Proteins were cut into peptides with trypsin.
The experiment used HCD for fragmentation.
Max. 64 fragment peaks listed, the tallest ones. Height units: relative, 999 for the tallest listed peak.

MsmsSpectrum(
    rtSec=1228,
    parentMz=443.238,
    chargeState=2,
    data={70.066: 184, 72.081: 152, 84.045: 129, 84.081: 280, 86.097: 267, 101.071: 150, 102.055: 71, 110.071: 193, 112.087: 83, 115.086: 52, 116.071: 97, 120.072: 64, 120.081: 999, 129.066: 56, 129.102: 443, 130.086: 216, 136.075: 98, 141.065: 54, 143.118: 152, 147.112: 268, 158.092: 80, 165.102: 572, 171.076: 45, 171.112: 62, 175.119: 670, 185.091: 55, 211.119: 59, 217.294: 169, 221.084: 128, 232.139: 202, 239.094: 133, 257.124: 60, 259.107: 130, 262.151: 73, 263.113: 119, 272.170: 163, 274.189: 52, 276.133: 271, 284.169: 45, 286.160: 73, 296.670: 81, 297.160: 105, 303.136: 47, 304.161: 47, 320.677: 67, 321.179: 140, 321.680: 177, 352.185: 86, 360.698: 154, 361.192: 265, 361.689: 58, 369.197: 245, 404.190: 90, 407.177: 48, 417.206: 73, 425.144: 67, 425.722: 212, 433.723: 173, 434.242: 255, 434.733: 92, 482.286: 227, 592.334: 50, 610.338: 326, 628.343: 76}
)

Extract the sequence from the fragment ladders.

The precursor at m/z 443.238, charge 2+, has a neutral mass of 884.461 Da.

y series, C-terminal residue first, counted from water plus a proton (19.018):
y1 175.119: +156.101 = R
y2 232.139: +57.020 = G
y3 369.197: +137.058 = H
y4 482.286: +113.089 = L/I
y5 610.338: +128.052 = Q
Delta (MH+ - last y): 275.13 = a gap that may be F + Q, or K + M(+15.99) (this step gives no order)

For the b series, read from the N-terminus and start from a proton (1.007):
b2 276.133: +275.126 = a gap that may be F + Q, or K + M(+15.99) (this step gives no order)
b3 404.190: +128.057 = Q

Reading, N- to C-terminus: <275.126>QLHGR (unresolved stretches are given as masses). L stands for leucine or isoleucine, which have the same mass.

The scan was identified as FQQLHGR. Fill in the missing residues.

275.126 Da is FQ, whose residues add up to 275.127.
The peptide's calculated mass is 884.462 Da.

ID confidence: 98%
Explained peaks: 120.081 imm(F) | 175.119 y1 | 610.338 y5 | 276.133 b2 | 86.097 imm(L/I) | 361.192 y6-17^2+ | 369.197 y3 | 482.286 y4 | 232.139 y2 | 110.071 imm(H) | 101.071 imm(Q) | 259.107 b2-17 | 84.045 imm(Q-17) | 297.160 y5-17^2+ | 404.190 b3 | 112.087 imm(R-17) | 158.092 y1-17 | 257.124 int QQ